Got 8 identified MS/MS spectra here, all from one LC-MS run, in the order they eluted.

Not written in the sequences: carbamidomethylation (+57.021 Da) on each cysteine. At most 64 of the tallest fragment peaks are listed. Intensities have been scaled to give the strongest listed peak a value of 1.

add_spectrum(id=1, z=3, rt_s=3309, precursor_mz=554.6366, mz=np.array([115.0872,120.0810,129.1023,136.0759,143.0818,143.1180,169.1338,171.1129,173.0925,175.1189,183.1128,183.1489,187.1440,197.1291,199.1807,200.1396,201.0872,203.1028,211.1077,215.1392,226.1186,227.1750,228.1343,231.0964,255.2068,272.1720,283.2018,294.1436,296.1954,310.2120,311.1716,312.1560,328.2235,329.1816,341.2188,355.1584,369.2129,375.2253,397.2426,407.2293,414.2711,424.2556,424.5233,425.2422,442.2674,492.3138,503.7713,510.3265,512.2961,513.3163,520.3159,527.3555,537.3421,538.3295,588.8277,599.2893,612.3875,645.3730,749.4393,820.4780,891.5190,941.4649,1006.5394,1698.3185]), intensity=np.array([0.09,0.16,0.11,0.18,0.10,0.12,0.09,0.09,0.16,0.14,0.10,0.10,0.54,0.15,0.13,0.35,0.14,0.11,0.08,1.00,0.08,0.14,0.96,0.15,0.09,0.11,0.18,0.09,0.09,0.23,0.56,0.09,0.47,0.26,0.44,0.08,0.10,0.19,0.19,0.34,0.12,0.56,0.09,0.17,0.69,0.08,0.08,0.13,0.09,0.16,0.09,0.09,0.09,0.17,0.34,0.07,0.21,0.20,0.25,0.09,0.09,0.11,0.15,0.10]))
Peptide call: AATEIGIDAAHVQLPR (prob. 0.99)
Mods: none | Formula: C72H120N22O23 | Matched intensity: 18% | Order not fixed by the main ion series: T3-E4, G6-I7, Q13-L14
Fragment matches:
m/z 115.0872: a2
m/z 143.0818: b2
m/z 175.1189: y1
m/z 226.1186: b3-H2O
m/z 272.1720: y2
m/z 355.1584: b4-H2O
m/z 375.2253: y6++
m/z 503.7713: y9++
m/z 513.3163: y4
m/z 588.8277: y11++
m/z 612.3875: y5
m/z 645.3730: y12++
m/z 749.4393: y6
m/z 820.4780: y7
m/z 891.5190: y8
m/z 1006.5394: y9

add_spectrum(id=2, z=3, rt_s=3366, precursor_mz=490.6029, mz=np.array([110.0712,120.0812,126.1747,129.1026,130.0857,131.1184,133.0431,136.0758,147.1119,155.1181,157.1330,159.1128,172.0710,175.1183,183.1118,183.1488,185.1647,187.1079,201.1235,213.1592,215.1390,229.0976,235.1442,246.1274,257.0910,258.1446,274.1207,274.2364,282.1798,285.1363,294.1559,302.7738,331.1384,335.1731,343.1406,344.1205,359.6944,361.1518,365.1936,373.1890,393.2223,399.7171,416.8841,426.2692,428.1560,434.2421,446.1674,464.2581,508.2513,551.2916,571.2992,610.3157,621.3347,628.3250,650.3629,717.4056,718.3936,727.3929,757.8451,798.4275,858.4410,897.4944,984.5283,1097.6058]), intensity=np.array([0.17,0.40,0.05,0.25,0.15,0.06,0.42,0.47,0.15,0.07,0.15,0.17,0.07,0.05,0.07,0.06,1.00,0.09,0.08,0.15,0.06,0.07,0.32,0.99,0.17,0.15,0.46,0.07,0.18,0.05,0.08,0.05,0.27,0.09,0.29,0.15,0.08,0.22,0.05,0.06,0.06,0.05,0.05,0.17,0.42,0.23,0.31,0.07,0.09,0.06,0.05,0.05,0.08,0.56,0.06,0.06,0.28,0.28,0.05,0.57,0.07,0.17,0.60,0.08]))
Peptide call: VLCLSVAVGHVGMK (prob. 0.99)
Mods: only the fixed ones | Formula: C64H112N18O17S2 | Matched intensity: 47% | Protein's organism: Drosophila melanogaster | Order not fixed by the main ion series: V1-L2, G12-M13
Fragment matches:
m/z 110.0712: immonium H
m/z 129.1026: y1-H2O
m/z 130.0857: y1-NH3
m/z 133.0431: immonium C(cam)
m/z 147.1119: y1
m/z 185.1647: a2
m/z 213.1592: b2
m/z 258.1446: int SVA
m/z 294.1559: int VGH
m/z 335.1731: y3
m/z 343.1406: int CLS-H2O
m/z 361.1518: int CLS
m/z 365.1936: int AVGH
m/z 373.1890: b3
m/z 393.2223: int VGHV
m/z 399.7171: y8++
m/z 434.2421: y4
m/z 571.2992: y5
m/z 628.3250: y6
m/z 727.3929: y7
m/z 798.4275: y8
m/z 897.4944: y9
m/z 984.5283: y10
m/z 1097.6058: y11

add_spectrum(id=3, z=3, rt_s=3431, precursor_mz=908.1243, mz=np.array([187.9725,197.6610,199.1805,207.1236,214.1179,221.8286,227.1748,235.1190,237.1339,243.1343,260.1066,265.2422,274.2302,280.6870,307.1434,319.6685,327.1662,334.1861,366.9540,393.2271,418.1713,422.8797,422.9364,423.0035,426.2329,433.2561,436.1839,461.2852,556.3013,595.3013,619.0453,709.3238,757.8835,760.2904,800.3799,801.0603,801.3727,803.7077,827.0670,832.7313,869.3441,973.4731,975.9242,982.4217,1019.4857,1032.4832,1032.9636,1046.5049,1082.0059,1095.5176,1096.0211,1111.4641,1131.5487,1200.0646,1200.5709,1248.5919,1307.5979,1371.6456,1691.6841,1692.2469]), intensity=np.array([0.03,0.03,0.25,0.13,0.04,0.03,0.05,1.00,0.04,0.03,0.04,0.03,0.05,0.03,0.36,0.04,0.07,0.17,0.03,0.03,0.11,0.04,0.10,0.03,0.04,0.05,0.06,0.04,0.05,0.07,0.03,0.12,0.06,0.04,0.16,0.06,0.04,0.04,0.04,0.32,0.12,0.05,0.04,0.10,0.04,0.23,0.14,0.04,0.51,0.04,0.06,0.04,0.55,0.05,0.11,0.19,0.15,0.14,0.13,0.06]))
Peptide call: ILPHVVLNERDEPVELCSSVECK (prob. 0.99)
Mods: only the fixed ones | Formula: C116H192N32O39S2 | Matched intensity: 74% | Protein's organism: Drosophila melanogaster | Order not fixed by the main ion series: N8-E12, P13-V14, S18-V20, C22-K23
Fragment matches:
m/z 199.1805: a2
m/z 207.1236: int PH-CO
m/z 227.1748: b2
m/z 235.1190: int PH
m/z 237.1339: int HV
m/z 243.1343: int EL
m/z 280.6870: b5++
m/z 307.1434: y2
m/z 334.1861: int PHV
m/z 418.1713: y3-H2O
m/z 433.2561: int PHVV
m/z 436.1839: y3
m/z 461.2852: b4
m/z 709.3238: y6
m/z 800.3799: y20+++
m/z 832.7313: y21+++
m/z 869.3441: y7
m/z 975.9242: y16++
m/z 982.4217: y8
m/z 1032.4832: y17++
m/z 1082.0059: y18++
m/z 1111.4641: y9
m/z 1131.5487: y19++
m/z 1200.0646: y20++
m/z 1200.5709: y20++ M+1
m/z 1248.5919: y21++
m/z 1307.5979: y11

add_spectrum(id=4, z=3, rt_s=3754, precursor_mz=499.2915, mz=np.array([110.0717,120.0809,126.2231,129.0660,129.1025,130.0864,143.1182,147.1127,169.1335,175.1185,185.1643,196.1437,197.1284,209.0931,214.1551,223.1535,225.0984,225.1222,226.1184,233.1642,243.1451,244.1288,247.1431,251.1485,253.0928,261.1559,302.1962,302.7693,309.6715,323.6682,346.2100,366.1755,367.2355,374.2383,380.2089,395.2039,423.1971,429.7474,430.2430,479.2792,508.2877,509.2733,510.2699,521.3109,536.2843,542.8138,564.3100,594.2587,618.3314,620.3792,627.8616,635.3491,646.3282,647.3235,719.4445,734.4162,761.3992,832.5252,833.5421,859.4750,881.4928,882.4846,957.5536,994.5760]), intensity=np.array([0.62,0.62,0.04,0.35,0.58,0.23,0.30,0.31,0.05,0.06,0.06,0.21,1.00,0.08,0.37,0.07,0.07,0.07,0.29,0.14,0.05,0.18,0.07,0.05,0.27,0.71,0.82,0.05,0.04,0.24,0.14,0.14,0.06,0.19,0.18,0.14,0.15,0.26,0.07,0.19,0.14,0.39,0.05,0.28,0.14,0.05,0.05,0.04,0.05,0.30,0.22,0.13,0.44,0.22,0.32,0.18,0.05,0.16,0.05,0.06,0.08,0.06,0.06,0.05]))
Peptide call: QIGIDHIVVFINK (prob. 0.99)
Mods: none | Formula: C70H114N18O18 | Matched intensity: 64% | Order not fixed by the main ion series: Q1-I2, G3-I4, D5-H6
Fragment matches:
m/z 110.0717: immonium H
m/z 120.0809: immonium F
m/z 129.1025: y1-H2O
m/z 130.0864: y1-NH3
m/z 147.1127: y1
m/z 214.1551: a2
m/z 223.1535: int HI-CO
m/z 225.0984: int DH-CO
m/z 225.1222: b2-NH3
m/z 243.1451: y2-H2O
m/z 244.1288: y2-NH3
m/z 247.1431: int VF
m/z 251.1485: int HI
m/z 253.0928: int DH
m/z 261.1559: y2
m/z 323.6682: b6-H2O++
m/z 346.2100: int VVF
m/z 366.1755: int IDH
m/z 374.2383: y3
m/z 380.2089: b7-H2O++
m/z 423.1971: int GIDH
m/z 429.7474: b8-H2O++
m/z 430.2430: b8-NH3++
m/z 479.2792: b9-H2O++
m/z 509.2733: b5-H2O
m/z 521.3109: y4
m/z 542.8138: y9++
m/z 620.3792: y5
m/z 627.8616: y11++
m/z 646.3282: b6-H2O
m/z 647.3235: b6-NH3
m/z 719.4445: y6
m/z 832.5252: y7
m/z 859.4750: b8-NH3
m/z 957.5536: b9-H2O

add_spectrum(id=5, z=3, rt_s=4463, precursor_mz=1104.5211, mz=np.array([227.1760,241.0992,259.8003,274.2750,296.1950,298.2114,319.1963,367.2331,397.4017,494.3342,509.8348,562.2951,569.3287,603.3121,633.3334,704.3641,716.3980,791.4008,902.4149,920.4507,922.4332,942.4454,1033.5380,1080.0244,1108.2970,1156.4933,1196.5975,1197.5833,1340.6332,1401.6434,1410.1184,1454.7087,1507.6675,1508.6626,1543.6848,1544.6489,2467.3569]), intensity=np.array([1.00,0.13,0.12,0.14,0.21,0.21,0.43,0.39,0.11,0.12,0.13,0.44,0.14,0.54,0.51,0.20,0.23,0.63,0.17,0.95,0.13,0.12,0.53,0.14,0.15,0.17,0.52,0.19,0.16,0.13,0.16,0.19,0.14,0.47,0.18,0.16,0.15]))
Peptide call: LIAPVVAYLCHESCEDNGSYIESAAGWATK (prob. 0.90)
Mods: only the fixed ones | Formula: C145H219N37O48S2 | Matched intensity: 63% | Protein's organism: Drosophila melanogaster | Order not fixed by the main ion series: P4-V5, V6-D16, G18-S19, G26-W27, A28-K30
Fragment matches:
m/z 227.1760: b2
m/z 296.1950: int PVV
m/z 298.2114: b3
m/z 319.1963: y3
m/z 367.2331: int APVV
m/z 494.3342: b5
m/z 562.2951: y5
m/z 633.3334: y6
m/z 704.3641: y7
m/z 791.4008: y8
m/z 920.4507: y9
m/z 1033.5380: y10
m/z 1196.5975: y11
m/z 1340.6332: y13
m/z 1454.7087: y14
m/z 1507.6675: y27++

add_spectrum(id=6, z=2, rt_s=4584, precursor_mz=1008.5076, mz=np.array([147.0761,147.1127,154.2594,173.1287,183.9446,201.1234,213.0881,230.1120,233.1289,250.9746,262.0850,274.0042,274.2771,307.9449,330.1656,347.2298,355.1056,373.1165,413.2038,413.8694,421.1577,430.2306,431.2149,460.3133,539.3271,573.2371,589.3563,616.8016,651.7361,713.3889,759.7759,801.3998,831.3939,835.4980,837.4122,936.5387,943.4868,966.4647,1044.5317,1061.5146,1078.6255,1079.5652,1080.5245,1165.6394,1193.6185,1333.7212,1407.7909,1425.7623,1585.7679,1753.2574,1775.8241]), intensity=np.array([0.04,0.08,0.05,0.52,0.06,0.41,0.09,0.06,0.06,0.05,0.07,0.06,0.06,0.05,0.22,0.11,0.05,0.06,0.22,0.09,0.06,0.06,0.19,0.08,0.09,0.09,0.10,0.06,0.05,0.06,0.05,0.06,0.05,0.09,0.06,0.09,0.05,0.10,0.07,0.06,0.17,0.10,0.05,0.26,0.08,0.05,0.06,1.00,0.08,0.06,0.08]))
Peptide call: SLETCPYSAATFVEILSK (prob. 0.99)
Mods: only the fixed ones | Formula: C90H142N20O30S | Matched intensity: 64% | Protein's organism: Drosophila melanogaster | Order not fixed by the main ion series: S1-L2, P6-Y7, F12-V13, L16-S17
Fragment matches:
m/z 147.1127: y1
m/z 173.1287: a2
m/z 201.1234: b2
m/z 230.1120: int SAA
m/z 262.0850: int TC
m/z 330.1656: b3
m/z 347.2298: y3
m/z 413.2038: b4-H2O
m/z 431.2149: b4
m/z 460.3133: y4
m/z 573.2371: b5-H2O
m/z 589.3563: y5
m/z 713.3889: y13++
m/z 835.4980: y7
m/z 936.5387: y8
m/z 1078.6255: y10
m/z 1165.6394: y11
m/z 1425.7623: y13

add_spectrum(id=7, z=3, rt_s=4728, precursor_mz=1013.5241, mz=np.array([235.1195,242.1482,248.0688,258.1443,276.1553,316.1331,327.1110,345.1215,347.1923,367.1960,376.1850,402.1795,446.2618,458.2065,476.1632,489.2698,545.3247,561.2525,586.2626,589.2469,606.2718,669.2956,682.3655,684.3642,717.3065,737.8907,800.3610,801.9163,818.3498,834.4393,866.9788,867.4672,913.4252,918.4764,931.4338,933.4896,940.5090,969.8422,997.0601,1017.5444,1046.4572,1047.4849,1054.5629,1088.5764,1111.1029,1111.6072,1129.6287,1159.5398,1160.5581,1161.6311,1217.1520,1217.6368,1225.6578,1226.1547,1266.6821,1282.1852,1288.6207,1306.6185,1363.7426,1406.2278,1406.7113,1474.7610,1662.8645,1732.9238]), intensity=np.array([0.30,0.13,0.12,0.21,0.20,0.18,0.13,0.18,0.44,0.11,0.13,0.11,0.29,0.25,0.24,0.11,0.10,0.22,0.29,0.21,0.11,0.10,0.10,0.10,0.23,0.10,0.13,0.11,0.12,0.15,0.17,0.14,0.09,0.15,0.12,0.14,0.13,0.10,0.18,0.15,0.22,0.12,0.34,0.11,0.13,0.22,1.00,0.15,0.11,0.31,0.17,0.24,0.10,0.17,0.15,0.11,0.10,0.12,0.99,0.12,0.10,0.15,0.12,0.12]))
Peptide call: MPSCLQTIDLFLQQPHPVVASMVVAEK (prob. 0.98)
Mods: only the fixed ones | Formula: C135H220N34O39S3 | Matched intensity: 83% | Protein's organism: Drosophila melanogaster | Order not fixed by the main ion series: P2-S3, L12-Q14, P17-V19, A20-M22, E26-K27
Fragment matches:
m/z 235.1195: int PH
m/z 242.1482: int LQ
m/z 248.0688: int SC
m/z 258.1443: y2-H2O
m/z 276.1553: y2
m/z 316.1331: b3
m/z 327.1110: int PSC-H2O
m/z 345.1215: int PSC
m/z 347.1923: y3
m/z 376.1850: int DLF
m/z 402.1795: int CLQ
m/z 446.2618: y4
m/z 458.2065: int PSCL
m/z 476.1632: b4
m/z 489.2698: int IDLF
m/z 545.3247: y5
m/z 561.2525: a5
m/z 586.2626: int PSCLQ
m/z 589.2469: b5
m/z 682.3655: y13++
m/z 717.3065: b6
m/z 737.8907: y14-NH3++
m/z 801.9163: y15-NH3++
m/z 818.3498: b7
m/z 834.4393: y8
m/z 866.9788: y16++
m/z 913.4252: b8-H2O
m/z 931.4338: b8
m/z 940.5090: y17++
m/z 969.8422: y26+++
m/z 997.0601: y18++
m/z 1046.4572: b9
m/z 1054.5629: y19++
m/z 1111.1029: y20++
m/z 1111.6072: y11-H2O
m/z 1129.6287: y11
m/z 1159.5398: b10
m/z 1161.6311: y21++
m/z 1217.1520: y22-NH3++
m/z 1225.6578: y22++
m/z 1226.1547: y22++ M+1
m/z 1266.6821: y12
m/z 1282.1852: y23++
m/z 1288.6207: b11-H2O
m/z 1306.6185: b11
m/z 1363.7426: y13
m/z 1474.7610: y14-NH3
m/z 1732.9238: y16

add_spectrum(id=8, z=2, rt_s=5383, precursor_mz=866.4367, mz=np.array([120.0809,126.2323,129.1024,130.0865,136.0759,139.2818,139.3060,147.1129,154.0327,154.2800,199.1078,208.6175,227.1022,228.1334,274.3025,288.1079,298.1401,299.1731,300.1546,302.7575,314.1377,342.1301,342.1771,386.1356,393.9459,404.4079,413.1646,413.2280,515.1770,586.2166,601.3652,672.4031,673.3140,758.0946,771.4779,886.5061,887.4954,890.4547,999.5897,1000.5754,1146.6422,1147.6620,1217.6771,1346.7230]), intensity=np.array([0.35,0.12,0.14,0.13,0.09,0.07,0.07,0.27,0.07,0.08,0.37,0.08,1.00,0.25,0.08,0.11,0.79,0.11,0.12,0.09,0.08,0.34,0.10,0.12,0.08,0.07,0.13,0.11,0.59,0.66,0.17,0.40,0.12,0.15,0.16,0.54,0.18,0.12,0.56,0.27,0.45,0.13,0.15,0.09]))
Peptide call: [Acetyl]-MDPEAFLDVANQVIK (prob. 0.99)
Mods: acetylation on the N-terminus | Formula: C77H122N18O25S | Matched intensity: 77% | Protein's organism: Drosophila melanogaster | Order not fixed by the main ion series: M1-P3, N11-I14
Fragment matches:
m/z 120.0809: immonium F
m/z 129.1024: y1-H2O
m/z 130.0865: y1-NH3
m/z 147.1129: y1
m/z 199.1078: int PE-CO
m/z 227.1022: int PE
m/z 228.1334: int QV
m/z 298.1401: int PEA
m/z 342.1301: int DPE
m/z 342.1771: int NQV
m/z 386.1356: b3
m/z 413.1646: int DPEA
m/z 515.1770: b4
m/z 586.2166: b5
m/z 601.3652: y5
m/z 672.4031: y6
m/z 673.3140: int PEAFLD
m/z 771.4779: y7
m/z 886.5061: y8
m/z 999.5897: y9
m/z 1146.6422: y10
m/z 1217.6771: y11
m/z 1346.7230: y12

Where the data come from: The sample was prepared from Drosophila melanogaster. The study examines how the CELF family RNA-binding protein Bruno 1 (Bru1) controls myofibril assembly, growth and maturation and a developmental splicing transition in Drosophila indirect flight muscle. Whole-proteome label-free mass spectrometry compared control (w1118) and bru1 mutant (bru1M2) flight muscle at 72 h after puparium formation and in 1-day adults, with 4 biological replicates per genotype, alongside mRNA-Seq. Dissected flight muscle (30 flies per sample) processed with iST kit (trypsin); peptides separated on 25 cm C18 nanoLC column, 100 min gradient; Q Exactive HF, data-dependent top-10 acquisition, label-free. Sample conditions: material: flight muscle. Enzyme: trypsin. Mass spectrometer Q Exactive HF, fragmentation HCD.